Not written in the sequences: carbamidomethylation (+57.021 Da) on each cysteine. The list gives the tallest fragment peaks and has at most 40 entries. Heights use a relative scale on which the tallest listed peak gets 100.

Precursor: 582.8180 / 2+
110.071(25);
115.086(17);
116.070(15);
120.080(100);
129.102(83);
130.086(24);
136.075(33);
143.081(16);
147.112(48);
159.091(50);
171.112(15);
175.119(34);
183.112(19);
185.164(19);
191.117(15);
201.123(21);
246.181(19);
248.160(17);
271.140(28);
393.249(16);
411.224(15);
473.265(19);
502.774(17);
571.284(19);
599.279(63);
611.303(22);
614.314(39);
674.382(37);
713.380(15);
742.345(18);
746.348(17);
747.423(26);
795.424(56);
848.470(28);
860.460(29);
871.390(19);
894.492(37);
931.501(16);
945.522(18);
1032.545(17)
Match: AAQVSSDIFVK
Confidence: confident
Modifications: none
Calculated mass: 1163.6186 Da
Precursor error: +2.4 ppm
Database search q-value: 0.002
Peak annotations:
y1: 147.112
y2: 246.181
y3: 393.249
y7: 795.424
y8: 894.492
b2: 143.081
b3: 271.140
y1-H2O: 129.102
y1-NH3: 130.086
y9-H2O^2: 502.774
a2: 115.086
imm(F): 120.080

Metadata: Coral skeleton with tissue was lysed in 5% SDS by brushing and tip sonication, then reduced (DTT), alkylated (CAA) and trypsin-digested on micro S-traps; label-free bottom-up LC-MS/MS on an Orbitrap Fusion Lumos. Conditions of this sample: organism: Dichocoenia stokesii; material: coral nubbin (tissue with skeleton). The digest was prepared with trypsin. Instrument for these spectra: Orbitrap Fusion Lumos.